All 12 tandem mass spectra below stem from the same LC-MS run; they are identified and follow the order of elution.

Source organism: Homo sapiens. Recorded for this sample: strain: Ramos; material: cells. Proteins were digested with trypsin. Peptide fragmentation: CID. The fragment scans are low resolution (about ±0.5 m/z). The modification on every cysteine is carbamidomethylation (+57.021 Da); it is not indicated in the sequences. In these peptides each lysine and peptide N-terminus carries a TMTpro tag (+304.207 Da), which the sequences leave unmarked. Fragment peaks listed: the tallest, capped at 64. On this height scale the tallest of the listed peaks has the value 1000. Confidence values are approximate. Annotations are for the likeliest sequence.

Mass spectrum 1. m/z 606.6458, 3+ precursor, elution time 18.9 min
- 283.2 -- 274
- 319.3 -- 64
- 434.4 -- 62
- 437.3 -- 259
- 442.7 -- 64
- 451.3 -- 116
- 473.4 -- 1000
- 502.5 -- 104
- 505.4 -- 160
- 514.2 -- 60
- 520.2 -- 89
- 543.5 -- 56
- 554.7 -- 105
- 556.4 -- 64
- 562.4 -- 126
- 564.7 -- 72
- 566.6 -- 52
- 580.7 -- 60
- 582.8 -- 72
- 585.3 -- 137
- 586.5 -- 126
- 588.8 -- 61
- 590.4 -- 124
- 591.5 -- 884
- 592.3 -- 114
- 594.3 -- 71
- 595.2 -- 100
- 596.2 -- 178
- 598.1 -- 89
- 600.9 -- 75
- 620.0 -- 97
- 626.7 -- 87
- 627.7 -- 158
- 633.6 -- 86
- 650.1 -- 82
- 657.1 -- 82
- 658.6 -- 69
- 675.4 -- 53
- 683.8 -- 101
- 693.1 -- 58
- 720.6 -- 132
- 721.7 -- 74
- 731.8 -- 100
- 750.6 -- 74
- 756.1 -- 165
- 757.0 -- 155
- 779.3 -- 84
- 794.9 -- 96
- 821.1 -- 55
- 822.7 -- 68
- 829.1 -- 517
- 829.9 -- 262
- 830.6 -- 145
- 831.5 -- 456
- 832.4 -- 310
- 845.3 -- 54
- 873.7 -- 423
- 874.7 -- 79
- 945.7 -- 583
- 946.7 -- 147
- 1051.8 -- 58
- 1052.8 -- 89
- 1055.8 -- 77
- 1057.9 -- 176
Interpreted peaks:
mz,ion
319.3,y(3) +GSR
505.4,y(4) +W
633.6,y(5) +Q
720.6,y(6) +S
945.7,y(9) +PGA
473.4,y(9)++
650.1,y(13)++
591.5,b(3) +SQA
873.7,b(6) +PGQ
750.6,b(12)++
779.3,b(13)++ +G
822.7,b(14)++ +S
502.5,b(2)-H2O
600.9,prec-H2O+++
592.3,b(3) isotope
721.7,y(6) isotope
874.7,b(6) isotope
946.7,y(9) isotope
Match: SQAPGQPGASQWGSR (99%)
Mods: only the fixed ones
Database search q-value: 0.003
Protein's organism: Homo sapiens

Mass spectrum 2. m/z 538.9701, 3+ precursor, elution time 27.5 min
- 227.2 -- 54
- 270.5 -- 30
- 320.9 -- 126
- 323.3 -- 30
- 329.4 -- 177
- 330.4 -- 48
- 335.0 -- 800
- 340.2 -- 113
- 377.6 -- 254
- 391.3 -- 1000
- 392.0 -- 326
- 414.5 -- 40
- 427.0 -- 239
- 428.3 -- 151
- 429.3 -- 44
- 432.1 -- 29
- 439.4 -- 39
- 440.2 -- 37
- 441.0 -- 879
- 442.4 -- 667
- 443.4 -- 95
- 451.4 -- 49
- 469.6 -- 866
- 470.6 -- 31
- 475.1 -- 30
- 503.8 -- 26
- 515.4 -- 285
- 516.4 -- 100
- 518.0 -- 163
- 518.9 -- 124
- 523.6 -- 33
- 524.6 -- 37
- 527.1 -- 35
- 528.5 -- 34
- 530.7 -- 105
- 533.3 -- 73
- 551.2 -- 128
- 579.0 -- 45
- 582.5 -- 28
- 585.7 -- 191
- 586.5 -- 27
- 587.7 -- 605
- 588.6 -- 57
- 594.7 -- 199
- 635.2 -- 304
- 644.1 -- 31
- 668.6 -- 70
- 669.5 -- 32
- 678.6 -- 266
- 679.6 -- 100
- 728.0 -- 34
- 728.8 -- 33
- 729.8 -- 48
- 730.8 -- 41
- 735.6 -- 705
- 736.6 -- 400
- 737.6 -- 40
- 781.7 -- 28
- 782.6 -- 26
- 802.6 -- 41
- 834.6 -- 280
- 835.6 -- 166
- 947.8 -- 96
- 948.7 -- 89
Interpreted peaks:
mz,ion
329.4,y(3) +PGR
428.3,y(4) +V
515.4,y(5) +S
678.6,y(6) +Y
340.2,y(6)++
735.6,y(7) +G
834.6,y(8) +V
947.8,y(9) +I
587.7,y(11)++ +PE
442.4,b(1) +H
668.6,b(3) +PE
335.0,b(3)++
781.7,b(4) +I
391.3,b(4)++
441.0,b(5)++ +V
469.6,b(6)++ +G
551.2,b(7)++ +Y
594.7,b(8)++ +S
644.1,b(9)++ +V
585.7,b(8)-H2O++
635.2,b(9)-H2O++
429.3,y(4) isotope
443.4,b(1) isotope
516.4,y(5) isotope
669.5,b(3) isotope
679.6,y(6) isotope
736.6,y(7) isotope
835.6,y(8) isotope
Match: HPEIVGYSVPGR (99%)
Mods: only the fixed ones
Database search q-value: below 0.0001
Protein's organism: Homo sapiens

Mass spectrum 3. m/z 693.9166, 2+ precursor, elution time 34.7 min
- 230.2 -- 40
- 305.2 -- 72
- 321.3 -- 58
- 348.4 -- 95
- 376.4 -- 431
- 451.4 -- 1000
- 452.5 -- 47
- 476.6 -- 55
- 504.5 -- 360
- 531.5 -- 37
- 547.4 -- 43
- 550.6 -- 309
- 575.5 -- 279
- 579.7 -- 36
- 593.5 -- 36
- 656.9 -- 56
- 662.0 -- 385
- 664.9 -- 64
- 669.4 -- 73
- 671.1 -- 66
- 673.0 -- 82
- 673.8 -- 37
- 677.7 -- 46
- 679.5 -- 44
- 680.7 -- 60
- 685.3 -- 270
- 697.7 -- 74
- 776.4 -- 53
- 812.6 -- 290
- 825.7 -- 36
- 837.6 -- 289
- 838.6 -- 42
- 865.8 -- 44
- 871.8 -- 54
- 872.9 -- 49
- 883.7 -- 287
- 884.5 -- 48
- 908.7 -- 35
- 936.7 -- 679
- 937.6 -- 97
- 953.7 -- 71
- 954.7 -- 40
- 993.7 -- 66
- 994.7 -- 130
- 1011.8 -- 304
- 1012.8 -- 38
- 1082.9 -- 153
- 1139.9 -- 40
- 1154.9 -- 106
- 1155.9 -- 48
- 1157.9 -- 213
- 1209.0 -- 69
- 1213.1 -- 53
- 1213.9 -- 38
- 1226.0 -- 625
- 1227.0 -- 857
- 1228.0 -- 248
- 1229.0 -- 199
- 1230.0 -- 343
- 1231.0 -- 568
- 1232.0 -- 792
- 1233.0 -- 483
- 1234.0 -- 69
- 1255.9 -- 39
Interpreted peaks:
mz,ion
451.4,y(1) +K
550.6,y(2) +V
697.7,y(3) +F
812.6,y(4) +D
883.7,y(5) +A
1011.8,y(6) +Q
376.4,b(1) +A
504.5,b(2) +Q
575.5,b(3) +A
837.6,b(5) +DF
936.7,b(6) +V
865.8,y(5)-H2O
993.7,y(6)-H2O
994.7,y(6)-NH3
348.4,a(1)
476.6,a(2)
547.4,a(3)
908.7,a(6)
685.3,prec-H2O++
452.5,y(1) isotope
838.6,b(5) isotope
937.6,b(6) isotope
1012.8,y(6) isotope
Match: AQADFVK (99%)
Mods: only the fixed ones
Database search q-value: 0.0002
Protein's organism: Homo sapiens

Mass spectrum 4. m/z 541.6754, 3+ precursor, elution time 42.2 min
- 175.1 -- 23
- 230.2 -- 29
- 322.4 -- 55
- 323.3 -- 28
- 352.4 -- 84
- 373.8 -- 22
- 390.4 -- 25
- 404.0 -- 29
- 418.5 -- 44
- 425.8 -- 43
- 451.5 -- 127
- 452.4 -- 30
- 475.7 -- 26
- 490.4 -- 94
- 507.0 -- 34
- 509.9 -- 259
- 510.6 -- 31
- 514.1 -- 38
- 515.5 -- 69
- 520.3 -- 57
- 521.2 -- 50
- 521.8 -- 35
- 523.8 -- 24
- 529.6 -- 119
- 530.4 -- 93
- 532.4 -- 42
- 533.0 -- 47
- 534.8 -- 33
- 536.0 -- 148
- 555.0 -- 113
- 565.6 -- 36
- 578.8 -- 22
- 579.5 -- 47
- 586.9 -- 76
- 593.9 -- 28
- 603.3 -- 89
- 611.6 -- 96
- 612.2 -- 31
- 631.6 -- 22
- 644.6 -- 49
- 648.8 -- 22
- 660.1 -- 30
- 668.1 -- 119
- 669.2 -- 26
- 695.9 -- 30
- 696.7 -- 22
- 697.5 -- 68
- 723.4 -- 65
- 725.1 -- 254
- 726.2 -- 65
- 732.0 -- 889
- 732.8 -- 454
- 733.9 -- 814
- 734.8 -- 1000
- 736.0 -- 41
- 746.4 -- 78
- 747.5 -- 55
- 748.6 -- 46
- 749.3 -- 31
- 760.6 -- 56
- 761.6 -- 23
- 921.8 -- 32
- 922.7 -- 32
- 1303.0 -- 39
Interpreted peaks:
mz,ion
175.1,y(1) +R
515.5,y(4) +ILN
644.6,y(5) +E
603.3,y(7)++ +KE
418.5,b(1) +L
425.8,b(2)++ +K
490.4,b(3)++ +E
555.0,b(4)++ +E
611.6,b(5)++ +I
668.1,b(6)++ +L
725.1,b(7)++ +N
390.4,a(1)
536.0,prec-H2O+++
Match: LKEEILNR (90%)
Mods: only the fixed ones
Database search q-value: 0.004
Protein's organism: Homo sapiens

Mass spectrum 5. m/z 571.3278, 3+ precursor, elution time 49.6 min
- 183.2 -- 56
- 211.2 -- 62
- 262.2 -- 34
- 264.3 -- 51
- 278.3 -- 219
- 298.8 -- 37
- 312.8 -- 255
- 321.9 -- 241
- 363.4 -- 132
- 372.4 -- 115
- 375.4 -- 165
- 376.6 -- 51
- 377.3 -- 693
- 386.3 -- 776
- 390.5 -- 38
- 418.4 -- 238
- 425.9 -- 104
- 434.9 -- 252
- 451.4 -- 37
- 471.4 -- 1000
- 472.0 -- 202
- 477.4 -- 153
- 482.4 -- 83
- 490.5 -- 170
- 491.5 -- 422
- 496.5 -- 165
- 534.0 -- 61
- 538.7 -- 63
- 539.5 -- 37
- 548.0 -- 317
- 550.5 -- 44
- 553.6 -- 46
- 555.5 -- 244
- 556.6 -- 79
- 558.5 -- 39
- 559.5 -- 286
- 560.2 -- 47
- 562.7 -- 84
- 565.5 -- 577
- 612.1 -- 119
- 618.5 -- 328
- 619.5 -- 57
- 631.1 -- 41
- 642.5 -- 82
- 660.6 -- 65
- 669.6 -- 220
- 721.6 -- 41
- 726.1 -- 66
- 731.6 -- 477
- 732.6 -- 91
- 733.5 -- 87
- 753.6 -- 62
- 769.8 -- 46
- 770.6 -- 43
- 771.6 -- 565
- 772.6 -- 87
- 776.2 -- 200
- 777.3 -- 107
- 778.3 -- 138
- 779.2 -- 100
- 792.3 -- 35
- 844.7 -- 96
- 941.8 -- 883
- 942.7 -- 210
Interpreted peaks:
mz,ion
262.2,y(2) +SR
375.4,y(3) +L
490.5,y(4) +D
618.5,y(5) +Q
731.6,y(6) +L
844.7,y(7) +I
941.8,y(8) +P
471.4,y(8)++
418.4,b(1) +L
555.5,b(2) +H
278.3,b(2)++
642.5,b(3) +S
321.9,b(3)++
771.6,b(4) +E
386.3,b(4)++
434.9,b(5)++ +P
491.5,b(6)++ +I
548.0,b(7)++ +L
612.1,b(8)++ +Q
669.6,b(9)++ +D
726.1,b(10)++ +L
769.8,b(11)++ +S
753.6,b(4)-H2O
482.4,b(6)-H2O++
660.6,b(9)-H2O++
390.5,a(1)
565.5,prec-H2O+++
556.6,b(2) isotope
619.5,y(5) isotope
732.6,y(6) isotope
772.6,b(4) isotope
942.7,y(8) isotope
Match: LHSEPILQDLSR (99%)
Mods: only the fixed ones
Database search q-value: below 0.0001
Protein's organism: Homo sapiens

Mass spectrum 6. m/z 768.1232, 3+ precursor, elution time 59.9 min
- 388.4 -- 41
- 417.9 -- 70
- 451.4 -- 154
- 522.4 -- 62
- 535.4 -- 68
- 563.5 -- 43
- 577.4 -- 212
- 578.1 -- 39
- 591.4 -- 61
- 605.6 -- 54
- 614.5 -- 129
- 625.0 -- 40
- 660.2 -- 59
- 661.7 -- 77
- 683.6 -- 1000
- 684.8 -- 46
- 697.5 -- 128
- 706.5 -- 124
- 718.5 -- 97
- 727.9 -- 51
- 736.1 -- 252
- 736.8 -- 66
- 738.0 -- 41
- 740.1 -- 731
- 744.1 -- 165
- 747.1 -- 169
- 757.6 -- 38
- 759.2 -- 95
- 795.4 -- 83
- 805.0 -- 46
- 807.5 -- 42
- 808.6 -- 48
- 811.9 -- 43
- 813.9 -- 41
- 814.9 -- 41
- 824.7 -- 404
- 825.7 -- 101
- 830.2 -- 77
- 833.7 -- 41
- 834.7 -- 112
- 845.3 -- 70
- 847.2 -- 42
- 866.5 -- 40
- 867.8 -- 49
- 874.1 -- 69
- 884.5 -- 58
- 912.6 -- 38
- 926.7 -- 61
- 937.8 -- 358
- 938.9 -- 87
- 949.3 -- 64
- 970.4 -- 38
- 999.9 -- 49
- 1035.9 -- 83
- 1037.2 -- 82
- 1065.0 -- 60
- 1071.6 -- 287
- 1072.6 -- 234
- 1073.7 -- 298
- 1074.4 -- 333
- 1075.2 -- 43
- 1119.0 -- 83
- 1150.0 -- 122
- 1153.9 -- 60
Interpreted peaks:
mz,ion
451.4,y(1) +K
614.5,y(2) +Y
824.7,y(4) +PL
937.8,y(5) +I
884.5,y(10)++
949.3,y(11)++ +E
535.4,b(2) +TE
1153.9,b(5) +GKE
577.4,b(5)++
683.6,b(7)++ +PD
740.1,b(8)++ +I
926.7,b(11)++ +PLY
825.7,y(4) isotope
938.9,y(5) isotope
Match: TEGKEPDIPLYK (99%)
Mods: only the fixed ones
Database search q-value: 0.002
Protein's organism: Homo sapiens

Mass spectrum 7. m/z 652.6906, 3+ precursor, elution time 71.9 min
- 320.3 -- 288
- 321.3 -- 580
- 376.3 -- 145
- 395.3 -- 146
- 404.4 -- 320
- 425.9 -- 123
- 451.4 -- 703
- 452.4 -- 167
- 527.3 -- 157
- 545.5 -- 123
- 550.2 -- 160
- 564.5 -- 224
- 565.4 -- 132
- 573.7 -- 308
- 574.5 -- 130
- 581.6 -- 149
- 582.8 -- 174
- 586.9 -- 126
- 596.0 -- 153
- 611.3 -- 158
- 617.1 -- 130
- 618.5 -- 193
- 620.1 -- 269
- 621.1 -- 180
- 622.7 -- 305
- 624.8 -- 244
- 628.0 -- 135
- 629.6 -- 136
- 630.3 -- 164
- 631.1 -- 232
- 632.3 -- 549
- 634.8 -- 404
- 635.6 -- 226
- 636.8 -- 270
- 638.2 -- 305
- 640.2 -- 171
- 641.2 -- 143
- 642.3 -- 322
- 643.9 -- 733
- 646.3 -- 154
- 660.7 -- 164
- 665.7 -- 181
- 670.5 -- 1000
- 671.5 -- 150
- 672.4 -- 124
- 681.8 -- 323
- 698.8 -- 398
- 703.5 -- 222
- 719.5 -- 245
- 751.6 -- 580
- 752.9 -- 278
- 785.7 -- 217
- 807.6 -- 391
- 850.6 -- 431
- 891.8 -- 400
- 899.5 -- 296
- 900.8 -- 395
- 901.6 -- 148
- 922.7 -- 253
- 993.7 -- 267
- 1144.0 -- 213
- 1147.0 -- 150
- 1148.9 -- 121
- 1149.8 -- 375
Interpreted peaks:
mz,ion
573.7,y(5)
670.5,y(6) +P
807.6,y(7) +H
404.4,y(7)++
922.7,y(8) +D
993.7,y(9) +A
751.6,b(4)
850.6,b(5) +V
1149.8,b(8) +LAD
643.9,b(9)++ +H
785.7,b(12)++ +PGE
891.8,b(14)++ +LV
574.5,y(5) isotope
671.5,y(6) isotope
Match: SMVEVLADHPGELVR (99%)
Mods: only the fixed ones
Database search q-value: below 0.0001
Protein's organism: Homo sapiens

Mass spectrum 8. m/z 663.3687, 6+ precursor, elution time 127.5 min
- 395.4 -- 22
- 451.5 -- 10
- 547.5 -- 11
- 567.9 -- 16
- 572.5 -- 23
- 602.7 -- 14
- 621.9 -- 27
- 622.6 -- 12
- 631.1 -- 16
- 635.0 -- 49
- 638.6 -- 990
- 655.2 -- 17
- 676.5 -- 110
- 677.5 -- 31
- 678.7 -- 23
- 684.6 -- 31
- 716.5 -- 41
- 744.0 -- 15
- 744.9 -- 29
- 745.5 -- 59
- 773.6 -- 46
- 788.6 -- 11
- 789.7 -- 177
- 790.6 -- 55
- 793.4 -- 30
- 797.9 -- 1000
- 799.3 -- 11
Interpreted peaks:
mz,ion
572.5,y(7)++
676.5,b(3) +IEE
789.7,b(4) +I
677.5,b(3) isotope
790.6,b(4) isotope
Match: IEEIPLDQVDIDKENEMLVTVAHFHK (90%)
Mods: only the fixed ones
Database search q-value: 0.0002
Protein's organism: Homo sapiens

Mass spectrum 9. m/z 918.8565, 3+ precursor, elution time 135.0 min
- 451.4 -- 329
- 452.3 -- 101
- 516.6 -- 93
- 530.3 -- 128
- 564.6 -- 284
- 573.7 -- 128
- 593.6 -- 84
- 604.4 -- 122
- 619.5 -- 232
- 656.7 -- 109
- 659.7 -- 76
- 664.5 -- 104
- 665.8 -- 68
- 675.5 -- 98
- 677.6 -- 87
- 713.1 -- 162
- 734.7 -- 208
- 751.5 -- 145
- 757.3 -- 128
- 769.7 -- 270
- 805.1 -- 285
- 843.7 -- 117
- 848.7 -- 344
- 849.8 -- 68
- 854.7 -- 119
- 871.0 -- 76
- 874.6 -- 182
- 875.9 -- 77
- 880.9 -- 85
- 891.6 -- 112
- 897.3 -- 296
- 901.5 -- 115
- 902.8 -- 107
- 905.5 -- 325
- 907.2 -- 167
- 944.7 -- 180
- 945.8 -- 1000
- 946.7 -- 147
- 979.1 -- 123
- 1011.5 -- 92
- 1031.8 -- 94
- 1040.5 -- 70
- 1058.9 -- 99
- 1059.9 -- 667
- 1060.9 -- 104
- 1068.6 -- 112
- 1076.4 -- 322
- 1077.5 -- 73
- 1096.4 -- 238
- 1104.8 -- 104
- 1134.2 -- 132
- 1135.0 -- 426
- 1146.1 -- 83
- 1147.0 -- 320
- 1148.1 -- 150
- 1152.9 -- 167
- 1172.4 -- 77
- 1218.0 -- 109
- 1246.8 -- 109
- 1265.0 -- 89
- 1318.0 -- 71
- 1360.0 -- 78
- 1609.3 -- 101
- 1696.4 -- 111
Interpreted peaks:
mz,ion
451.4,y(1) +K
564.6,y(2) +L
677.6,y(3) +L
734.7,y(4) +G
1059.9,y(7) +PDL
1147.0,y(8) +S
1218.0,y(9) +A
905.5,y(15)++
619.5,b(4)
874.6,b(7) +PSA
656.7,b(12)++
713.1,b(13)++ +L
769.7,b(14)++ +L
805.1,b(15)++ +A
848.7,b(16)++ +S
897.3,b(17)++ +P
1096.4,b(21)++
1152.9,b(22)++ +L
659.7,y(3)-H2O
1011.5,b(19)++ or y(18)-H2O++
452.3,y(1) isotope
1060.9,y(7) isotope
1148.1,y(8) isotope
Match: ADGAPSAAPPDGLLASPDLGLLK (99%)
Mods: only the fixed ones
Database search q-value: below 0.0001
Protein's organism: Homo sapiens

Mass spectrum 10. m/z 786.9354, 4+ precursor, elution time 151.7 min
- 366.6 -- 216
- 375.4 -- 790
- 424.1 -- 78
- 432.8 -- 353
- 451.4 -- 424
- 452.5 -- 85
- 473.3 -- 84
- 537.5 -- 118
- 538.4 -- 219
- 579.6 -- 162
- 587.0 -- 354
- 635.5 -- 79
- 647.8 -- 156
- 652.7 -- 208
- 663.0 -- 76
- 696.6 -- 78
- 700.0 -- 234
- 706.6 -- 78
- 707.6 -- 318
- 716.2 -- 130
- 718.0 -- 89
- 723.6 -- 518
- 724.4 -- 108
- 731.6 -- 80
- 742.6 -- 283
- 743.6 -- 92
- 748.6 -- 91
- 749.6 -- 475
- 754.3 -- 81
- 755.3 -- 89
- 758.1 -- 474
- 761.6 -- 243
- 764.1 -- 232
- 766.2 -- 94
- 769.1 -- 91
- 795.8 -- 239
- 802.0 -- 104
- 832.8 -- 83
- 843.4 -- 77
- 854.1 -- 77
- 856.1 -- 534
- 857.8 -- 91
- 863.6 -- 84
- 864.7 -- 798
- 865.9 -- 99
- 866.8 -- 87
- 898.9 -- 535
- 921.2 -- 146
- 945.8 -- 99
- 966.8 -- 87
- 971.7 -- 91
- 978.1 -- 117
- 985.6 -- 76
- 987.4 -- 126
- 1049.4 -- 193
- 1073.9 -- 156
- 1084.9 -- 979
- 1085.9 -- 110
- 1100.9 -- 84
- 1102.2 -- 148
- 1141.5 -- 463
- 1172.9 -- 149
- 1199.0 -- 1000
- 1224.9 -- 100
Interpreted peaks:
mz,ion
451.4,y(1) +K
538.4,y(2) +S
652.7,y(3) +N
749.6,y(4) +P
375.4,y(4)++
987.4,y(15)++
1100.9,y(17)++ +QV
832.8,b(5)
945.8,b(6) +L
1073.9,b(7) +Q
1172.9,b(8) +V
921.2,b(14)++
1049.4,b(16)++ +QQ
1084.9,b(17)++ +A
1141.5,b(18)++ +L
1199.0,b(19)++ +D
635.5,y(3)-NH3
731.6,y(4)-H2O
864.7,y(5) or b(13)++
452.5,y(1) isotope
Match: VANQDLQVQLDQALQQALDPNSK (99%)
Mods: only the fixed ones
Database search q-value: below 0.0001
Protein's organism: Homo sapiens

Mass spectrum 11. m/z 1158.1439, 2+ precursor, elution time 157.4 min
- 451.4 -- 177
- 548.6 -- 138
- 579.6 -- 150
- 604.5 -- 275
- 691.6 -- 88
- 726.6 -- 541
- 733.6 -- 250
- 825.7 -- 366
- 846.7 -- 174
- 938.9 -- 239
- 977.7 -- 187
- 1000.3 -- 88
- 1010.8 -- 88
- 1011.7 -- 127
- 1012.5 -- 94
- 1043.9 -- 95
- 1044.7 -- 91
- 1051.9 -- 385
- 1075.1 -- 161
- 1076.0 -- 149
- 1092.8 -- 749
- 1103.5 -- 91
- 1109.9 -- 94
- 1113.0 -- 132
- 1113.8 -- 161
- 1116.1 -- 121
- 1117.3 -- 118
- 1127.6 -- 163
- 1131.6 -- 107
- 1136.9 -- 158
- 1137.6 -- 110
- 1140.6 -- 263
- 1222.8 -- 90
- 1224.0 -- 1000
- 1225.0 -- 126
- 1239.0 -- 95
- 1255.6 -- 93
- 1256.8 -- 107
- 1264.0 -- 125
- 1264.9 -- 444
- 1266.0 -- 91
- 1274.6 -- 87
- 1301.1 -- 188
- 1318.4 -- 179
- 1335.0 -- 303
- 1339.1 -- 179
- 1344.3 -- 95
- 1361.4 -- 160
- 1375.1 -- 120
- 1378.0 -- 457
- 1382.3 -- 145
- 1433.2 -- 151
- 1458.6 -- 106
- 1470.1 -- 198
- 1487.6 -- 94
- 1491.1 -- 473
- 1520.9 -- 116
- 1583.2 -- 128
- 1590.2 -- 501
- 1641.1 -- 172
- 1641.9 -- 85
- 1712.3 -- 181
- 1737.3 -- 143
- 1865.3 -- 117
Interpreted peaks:
mz,ion
451.4,y(1) +K
579.6,y(2) +Q
726.6,y(3) +F
825.7,y(4) +V
938.9,y(5) +I
1051.9,y(6) +I
1224.0,y(8) +GD
1339.1,y(9) +D
1470.1,y(10) +M
1583.2,y(11) +L
1712.3,y(12) +E
604.5,b(3) +ALD
733.6,b(4) +E
846.7,b(5) +L
977.7,b(6) +M
1092.8,b(7) +D
1264.9,b(9) +GD
1378.0,b(10) +I
1491.1,b(11) +I
1590.2,b(12) +V
1737.3,b(13) +F
1865.3,b(14) +Q
1225.0,y(8) isotope
1266.0,b(9) isotope
Match: ALDELMDGDIIVFQK (99%)
Mods: only the fixed ones
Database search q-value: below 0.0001
Protein's organism: Homo sapiens

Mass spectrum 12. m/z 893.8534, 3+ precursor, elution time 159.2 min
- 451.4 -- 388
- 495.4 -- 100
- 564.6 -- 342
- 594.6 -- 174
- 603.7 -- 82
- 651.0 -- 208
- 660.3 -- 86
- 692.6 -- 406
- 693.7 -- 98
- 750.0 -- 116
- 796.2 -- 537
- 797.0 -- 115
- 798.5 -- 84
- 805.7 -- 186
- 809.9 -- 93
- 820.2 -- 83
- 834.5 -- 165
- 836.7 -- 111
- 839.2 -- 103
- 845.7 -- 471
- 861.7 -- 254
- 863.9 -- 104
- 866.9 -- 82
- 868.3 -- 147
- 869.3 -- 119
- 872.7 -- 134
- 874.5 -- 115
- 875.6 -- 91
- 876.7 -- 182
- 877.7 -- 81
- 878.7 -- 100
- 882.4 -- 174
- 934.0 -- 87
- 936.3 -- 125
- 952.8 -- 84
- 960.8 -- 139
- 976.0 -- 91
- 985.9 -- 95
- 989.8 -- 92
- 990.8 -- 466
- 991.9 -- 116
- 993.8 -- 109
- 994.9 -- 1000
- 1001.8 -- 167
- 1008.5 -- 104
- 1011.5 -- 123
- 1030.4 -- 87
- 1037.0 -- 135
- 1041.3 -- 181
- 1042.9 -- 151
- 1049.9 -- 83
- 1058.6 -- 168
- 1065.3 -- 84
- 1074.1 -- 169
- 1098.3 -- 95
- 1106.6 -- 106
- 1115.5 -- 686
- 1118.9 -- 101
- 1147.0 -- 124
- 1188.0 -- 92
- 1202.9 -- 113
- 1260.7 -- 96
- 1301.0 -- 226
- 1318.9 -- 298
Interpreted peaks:
mz,ion
451.4,y(1) +K
564.6,y(2) +L
692.6,y(3) +Q
805.7,y(4) +I
990.8,y(6) +GQ
1147.0,y(8) +GV
876.7,b(5)
1118.9,b(7) +IE
1318.9,b(9) +SI
660.3,b(9)++
796.2,b(12)++ +SQG
845.7,b(13)++ +V
994.9,b(16)++ +GQI
1115.5,b(18)++ +QL
1049.9,b(17)-H2O++
693.7,y(3) isotope
877.7,b(5) isotope
991.9,y(6) isotope
Match: EIVTEIESISQGVGQIQLK (99%)
Mods: only the fixed ones
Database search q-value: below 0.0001
Protein's organism: Homo sapiens